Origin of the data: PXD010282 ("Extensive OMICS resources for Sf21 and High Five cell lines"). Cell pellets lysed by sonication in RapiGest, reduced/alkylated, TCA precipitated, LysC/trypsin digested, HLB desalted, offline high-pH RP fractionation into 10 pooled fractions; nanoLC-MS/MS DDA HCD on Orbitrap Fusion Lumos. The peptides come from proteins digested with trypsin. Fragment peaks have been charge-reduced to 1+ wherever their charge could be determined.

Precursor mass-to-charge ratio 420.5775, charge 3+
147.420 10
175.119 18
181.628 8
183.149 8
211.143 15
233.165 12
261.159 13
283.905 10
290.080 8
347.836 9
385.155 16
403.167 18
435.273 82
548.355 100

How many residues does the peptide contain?
Number of residues: 10.

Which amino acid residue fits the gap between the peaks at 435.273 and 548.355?
The gap is 113.082, which matches leucine or isoleucine (L/I), residue mass 113.084.

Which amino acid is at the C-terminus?
R = arginine.

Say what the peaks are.
y1 +R: 175.119
y3 +FL: 435.273
y4 +I: 548.355
b2 +EC(cam): 290.080
b3 +L: 403.167
b3-18: 385.155
int(LP-28): 183.149
int(LP): 211.143
int(IF-28): 233.165
int(IF): 261.159

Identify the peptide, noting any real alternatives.
EC(cam)LPLVIFLR, probability 99%